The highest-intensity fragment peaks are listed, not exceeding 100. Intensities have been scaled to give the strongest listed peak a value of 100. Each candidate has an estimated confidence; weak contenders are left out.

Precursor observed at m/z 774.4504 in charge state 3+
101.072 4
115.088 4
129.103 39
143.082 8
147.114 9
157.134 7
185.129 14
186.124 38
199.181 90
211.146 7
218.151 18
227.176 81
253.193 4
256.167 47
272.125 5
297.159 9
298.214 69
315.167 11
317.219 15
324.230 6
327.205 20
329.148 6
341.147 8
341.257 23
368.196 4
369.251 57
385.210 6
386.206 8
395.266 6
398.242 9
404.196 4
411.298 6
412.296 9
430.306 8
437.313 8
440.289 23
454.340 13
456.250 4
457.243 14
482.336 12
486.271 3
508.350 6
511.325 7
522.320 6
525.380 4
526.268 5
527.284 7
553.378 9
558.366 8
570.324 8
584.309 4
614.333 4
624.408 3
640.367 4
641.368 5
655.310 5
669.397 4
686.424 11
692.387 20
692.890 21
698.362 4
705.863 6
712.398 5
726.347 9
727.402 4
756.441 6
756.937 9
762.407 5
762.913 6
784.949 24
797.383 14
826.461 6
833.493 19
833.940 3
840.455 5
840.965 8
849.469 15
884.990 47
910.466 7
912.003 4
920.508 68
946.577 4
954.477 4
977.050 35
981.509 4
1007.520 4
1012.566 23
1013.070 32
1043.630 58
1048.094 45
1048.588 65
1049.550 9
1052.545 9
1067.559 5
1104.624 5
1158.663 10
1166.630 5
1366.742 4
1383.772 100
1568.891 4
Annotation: {"y1": 147.114, "y2": 218.151, "y3": 317.219, "y4": 430.306, "y5": 558.366, "y6": 686.424, "y7": 833.493, "y8": 946.577, "y9": 1043.630, "y9(2+)": 522.320, "y10": 1158.663, "y12": 1383.772, "y12(2+)": 692.387, "y13(2+)": 756.441, "y14": 1568.891, "y14(2+)": 784.949, "y15(2+)": 849.469, "y16(2+)": 884.990, "y17(2+)": 920.508, "y18(2+)": 977.050, "y19(2+)": 1012.566, "y20(2+)": 1048.094, "y21(2+)": 1104.624, "b2": 227.176, "b3": 298.214, "b4": 369.251, "b5": 482.336, "b6": 553.378, "b7": 624.408, "y1-H2O": 129.103, "y4-H2O": 412.296, "y6-NH3": 669.397, "y12-NH3": 1366.742, "y15-NH3(2+)": 840.965, "y17-NH3(2+)": 912.003, "a2": 199.181, "a4": 341.257, "a5": 454.340, "a6": 525.380, "int AA-CO": 115.088, "int AA": 143.082, "int LA-CO": 157.134, "int LA": 185.129, "int GK": 186.124, "int PL": 211.146, "int LAA": 256.167, "int AAE": 272.125, "int EGK-H2O": 297.159, "int EGK": 315.167, "int AALA": 327.205, "int AAEG": 329.148, "int PQD": 341.147, "int LAAE": 385.210, "int AEGK": 386.206, "int FQQ": 404.196, "int PLFQ": 486.271, "int PLFQQ": 614.333, "imm(Q)": 101.072, "y12(2+) 13C": 692.890, "y13(2+) 13C": 756.937, "y19(2+) 13C": 1013.070, "y20(2+) 13C": 1048.588}
First choice: LLAALAAEGKPQDPLFQQIVAK
ID confidence: 0.99
Molecular formula: C107H177N27O30; Intensity explained: 84%; Backbone bonds with an ion: 20 of 21; From protein: Pyruvate:ferredoxin oxidoreductase (DEACI_1060, A0A8S0XVN2); Protein positions: 932-953; Protein's organism: Acididesulfobacillus acetoxydans; Measured neutral mass: 2320.329 Da; Stretches of unproven order: P11-Q12

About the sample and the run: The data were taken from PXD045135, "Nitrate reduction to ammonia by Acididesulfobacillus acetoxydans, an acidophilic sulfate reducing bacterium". The specimen is from Acididesulfobacillus acetoxydans. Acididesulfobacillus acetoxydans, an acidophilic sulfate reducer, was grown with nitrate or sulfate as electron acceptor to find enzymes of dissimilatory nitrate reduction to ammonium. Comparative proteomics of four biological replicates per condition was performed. Recorded for this sample: strain: DSM 29876; material: cells; medium: anoxic basal medium with glycerol and yeast extract; time: mid-exponential phase; treatment: nitrate as electron acceptor (20 mM nitrate). Protein cleavage by trypsin. MS/MS on Orbitrap Exploris 480, fragmentation by HCD.